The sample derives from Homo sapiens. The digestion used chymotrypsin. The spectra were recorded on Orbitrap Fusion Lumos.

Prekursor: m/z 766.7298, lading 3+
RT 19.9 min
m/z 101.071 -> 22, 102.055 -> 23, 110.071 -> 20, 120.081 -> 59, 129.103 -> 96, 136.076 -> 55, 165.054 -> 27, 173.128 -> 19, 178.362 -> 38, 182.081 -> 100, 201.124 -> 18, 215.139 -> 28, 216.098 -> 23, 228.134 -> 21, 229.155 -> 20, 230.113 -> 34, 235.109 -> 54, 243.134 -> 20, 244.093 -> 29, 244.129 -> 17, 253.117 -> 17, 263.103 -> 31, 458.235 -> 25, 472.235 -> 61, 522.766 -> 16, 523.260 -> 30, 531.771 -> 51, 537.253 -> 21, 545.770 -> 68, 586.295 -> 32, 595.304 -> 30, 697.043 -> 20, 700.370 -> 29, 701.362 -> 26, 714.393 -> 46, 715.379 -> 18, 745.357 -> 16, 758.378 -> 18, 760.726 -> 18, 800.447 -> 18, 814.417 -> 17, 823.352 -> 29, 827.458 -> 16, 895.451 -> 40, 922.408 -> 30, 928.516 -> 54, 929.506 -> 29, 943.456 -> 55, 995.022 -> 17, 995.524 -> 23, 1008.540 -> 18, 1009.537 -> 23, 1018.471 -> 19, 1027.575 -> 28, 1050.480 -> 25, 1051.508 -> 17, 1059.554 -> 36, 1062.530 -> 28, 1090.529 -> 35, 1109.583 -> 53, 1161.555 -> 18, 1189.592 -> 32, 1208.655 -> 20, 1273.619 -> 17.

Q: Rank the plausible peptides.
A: KRTNAENEFVTIKKDVDGAY, almost certain

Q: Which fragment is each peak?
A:
102.055  imm(E)
120.081  imm(F)
136.076  imm(Y)
173.128  int VT-CO
182.081  y1
201.124  int VT
215.139  int TI
216.098  int TN
235.109  y2-H2O
244.093  int EN
244.129  int KD
253.117  y2
472.235  b8²⁺
537.253  b9-NH3²⁺
545.770  b9²⁺
586.295  b10-H2O²⁺
595.304  b10²⁺
700.370  b6
760.726  p-H2O³⁺
814.417  b7
895.451  y8
928.516  b16-H2O²⁺
943.456  b8
995.022  b17²⁺
995.524  b17²⁺ 13C
1008.540  y9
1009.537  y9 13C
1062.530  a9
1090.529  b9
1109.583  y10
1189.592  b10
1208.655  y11
1273.619  b11-NH3

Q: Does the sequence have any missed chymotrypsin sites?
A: 1, after F9.